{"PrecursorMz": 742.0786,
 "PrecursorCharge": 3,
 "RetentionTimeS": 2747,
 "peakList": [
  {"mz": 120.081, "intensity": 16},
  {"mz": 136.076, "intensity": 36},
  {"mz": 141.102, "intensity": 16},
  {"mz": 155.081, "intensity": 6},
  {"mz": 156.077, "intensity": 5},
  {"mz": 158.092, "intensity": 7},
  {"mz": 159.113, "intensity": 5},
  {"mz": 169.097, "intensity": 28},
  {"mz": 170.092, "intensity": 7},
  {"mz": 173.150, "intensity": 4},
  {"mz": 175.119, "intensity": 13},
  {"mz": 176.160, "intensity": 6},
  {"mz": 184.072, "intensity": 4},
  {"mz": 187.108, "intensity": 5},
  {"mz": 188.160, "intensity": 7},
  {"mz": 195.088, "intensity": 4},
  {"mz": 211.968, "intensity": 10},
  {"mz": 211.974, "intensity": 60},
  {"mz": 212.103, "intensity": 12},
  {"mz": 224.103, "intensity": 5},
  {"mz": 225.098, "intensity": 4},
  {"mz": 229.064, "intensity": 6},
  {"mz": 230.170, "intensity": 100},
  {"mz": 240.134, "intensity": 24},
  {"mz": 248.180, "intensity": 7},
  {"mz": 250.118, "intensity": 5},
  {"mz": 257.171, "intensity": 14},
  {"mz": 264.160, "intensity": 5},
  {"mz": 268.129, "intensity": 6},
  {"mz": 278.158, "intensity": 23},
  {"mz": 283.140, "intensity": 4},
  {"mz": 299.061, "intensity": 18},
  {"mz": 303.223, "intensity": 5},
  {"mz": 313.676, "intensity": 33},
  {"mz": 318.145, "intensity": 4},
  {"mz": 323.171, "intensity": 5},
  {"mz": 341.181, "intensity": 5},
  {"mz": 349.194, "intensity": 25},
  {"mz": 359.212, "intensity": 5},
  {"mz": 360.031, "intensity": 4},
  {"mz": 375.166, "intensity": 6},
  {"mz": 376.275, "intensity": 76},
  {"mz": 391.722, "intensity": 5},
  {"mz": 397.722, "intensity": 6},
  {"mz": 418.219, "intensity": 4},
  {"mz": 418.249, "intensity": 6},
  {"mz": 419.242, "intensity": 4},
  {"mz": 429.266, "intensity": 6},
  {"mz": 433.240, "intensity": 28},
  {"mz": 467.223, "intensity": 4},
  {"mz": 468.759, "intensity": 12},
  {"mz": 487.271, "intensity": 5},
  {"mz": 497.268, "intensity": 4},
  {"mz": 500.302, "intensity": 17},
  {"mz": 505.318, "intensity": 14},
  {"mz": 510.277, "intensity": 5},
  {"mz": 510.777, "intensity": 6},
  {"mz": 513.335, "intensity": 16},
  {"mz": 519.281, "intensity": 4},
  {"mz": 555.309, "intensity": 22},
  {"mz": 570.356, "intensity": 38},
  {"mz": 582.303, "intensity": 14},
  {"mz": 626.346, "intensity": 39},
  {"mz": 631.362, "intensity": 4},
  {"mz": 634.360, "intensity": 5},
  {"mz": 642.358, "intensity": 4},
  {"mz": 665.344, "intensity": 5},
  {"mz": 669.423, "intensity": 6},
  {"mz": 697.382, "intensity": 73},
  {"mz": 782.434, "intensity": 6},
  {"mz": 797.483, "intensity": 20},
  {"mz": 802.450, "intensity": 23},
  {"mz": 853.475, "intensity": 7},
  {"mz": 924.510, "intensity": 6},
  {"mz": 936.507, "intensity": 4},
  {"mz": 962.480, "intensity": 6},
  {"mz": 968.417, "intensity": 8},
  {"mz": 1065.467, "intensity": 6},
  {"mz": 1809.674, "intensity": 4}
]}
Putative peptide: [TMT6plex]-TSHAAPAATSGFVGAVGHK[TMT6plex] [99%]
Elemental formula: C93[13C]8H160N26[15N]2O28; Theoretical neutral mass: 2223.2166 Da; Precursor mass error: -1.2 ppm; Protein: Peroxisomal multifunctional enzyme type 2 (Hsd17b4, P51660)
Identified fragments: 120.08 imm(F), 141.10 internal AP-CO, 169.10 internal AP, 195.09 internal GH, 225.10 internal SH, 230.17 whole tag, 240.13 internal AAP, 257.17 y2^2+, 278.16 b3^2+, 303.22 a1, 313.68 b4^2+, 341.18 internal PAAT, 349.19 b5^2+, 376.28 y1, 397.72 b6^2+, 418.25 b2, 433.24 b7^2+, 468.76 b8^2+, 510.28 b9-H2O^2+, 510.78 b9-H2O^2+ isotope, 513.34 y2, 519.28 b9^2+, 555.31 b3, 570.36 y3, 582.30 b11-H2O^2+, 626.35 b4, 669.42 y4, 697.38 b5, 797.48 y6, 936.51 b8

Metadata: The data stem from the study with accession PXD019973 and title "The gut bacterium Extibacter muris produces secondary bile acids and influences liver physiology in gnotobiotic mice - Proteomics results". The material is from Mus musculus. Recorded for this sample: material: liver. Proteins were cut into peptides with trypsin. Run on Q Exactive HF.